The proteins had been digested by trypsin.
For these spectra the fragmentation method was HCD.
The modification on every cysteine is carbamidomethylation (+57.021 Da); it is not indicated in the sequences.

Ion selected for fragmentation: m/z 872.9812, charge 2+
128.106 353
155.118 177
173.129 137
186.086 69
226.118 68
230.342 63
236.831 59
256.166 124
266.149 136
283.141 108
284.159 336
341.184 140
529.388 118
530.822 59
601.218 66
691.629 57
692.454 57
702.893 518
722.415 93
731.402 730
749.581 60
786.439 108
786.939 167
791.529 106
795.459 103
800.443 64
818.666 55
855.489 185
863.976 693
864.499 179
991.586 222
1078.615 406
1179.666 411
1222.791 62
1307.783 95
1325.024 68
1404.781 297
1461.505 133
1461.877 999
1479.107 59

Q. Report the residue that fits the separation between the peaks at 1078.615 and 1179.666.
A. The residue matching the gap of 101.051 is threonine (T), residue mass 101.048.

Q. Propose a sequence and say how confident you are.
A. (+42.01)-LQGPQTSAEVYRILK (0.99)

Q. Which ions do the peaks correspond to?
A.
128.106: a1
186.086: internal-QG
226.118: internal-PQ
256.166: a2
266.149: b2-H2O
283.141: internal-QGP
284.159: b2
341.184: b3
529.388: y4
692.454: y5
702.893: y12++
731.402: y13++
786.439: y14-H2O++
786.939: y14-H2O++ 13C
863.976: parent-H2O++
991.586: y8
1078.615: y9
1179.666: y10
1404.781: y12

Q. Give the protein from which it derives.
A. Glycerol-3-phosphate dehydrogenase 1-like protein (GPD1L, Q8N335), residues 299 to 313.

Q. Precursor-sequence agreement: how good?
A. By calculation the m/z is 872.9832, which means an error of -2.3 ppm.

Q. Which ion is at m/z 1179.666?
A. m/z 1179.666 = y10; the last 10 residues (TSAEVYRILK), charge 1+.